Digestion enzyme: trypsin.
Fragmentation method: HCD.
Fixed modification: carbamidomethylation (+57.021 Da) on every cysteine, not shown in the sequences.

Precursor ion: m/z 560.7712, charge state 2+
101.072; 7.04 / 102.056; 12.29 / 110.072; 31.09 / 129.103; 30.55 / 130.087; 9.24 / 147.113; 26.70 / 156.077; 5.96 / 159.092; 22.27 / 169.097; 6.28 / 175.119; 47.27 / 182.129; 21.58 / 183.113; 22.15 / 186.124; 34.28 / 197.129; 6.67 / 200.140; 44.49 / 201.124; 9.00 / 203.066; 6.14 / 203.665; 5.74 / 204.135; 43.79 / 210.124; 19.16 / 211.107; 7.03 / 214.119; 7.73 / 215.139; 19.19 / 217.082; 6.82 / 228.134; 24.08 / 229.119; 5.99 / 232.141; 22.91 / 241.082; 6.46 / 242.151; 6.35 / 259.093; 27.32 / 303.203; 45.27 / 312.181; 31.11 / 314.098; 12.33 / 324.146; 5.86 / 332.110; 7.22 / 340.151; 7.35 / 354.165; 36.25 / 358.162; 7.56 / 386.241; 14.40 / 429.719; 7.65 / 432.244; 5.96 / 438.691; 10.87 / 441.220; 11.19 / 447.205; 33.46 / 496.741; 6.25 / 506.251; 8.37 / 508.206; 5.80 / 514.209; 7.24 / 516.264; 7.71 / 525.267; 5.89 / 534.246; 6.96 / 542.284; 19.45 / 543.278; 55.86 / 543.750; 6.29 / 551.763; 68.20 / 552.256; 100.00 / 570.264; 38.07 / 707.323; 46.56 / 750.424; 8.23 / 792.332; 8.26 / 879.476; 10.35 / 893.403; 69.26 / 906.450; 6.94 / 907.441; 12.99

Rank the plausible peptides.
#1 QVWHEEHR (confidence 0.99)

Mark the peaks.
- a1, 101.072
- E immonium, 102.056
- H immonium, 110.072
- W immonium, 159.092
- y1, 175.119
- a2, 200.140
- b2-H2O, 210.124
- b2-NH3, 211.107
- b2, 228.134
- int. EE-H2O, 241.082
- int. EE, 259.093
- y2, 312.181
- int. WH, 324.146
- y5²⁺, 354.165
- y6-NH3²⁺, 438.691
- y3, 441.220
- y6²⁺, 447.205
- y7²⁺, 496.741
- b4-NH3, 534.246
- precursor-H2O²⁺, 551.763
- precursor-NH3²⁺, 552.256
- y4, 570.264
- y5, 707.323
- b6-NH3, 792.332
- y6, 893.403

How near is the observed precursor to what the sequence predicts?
The calculated m/z comes out at 560.7678, for an error of +6.1 ppm.

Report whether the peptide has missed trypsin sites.
None.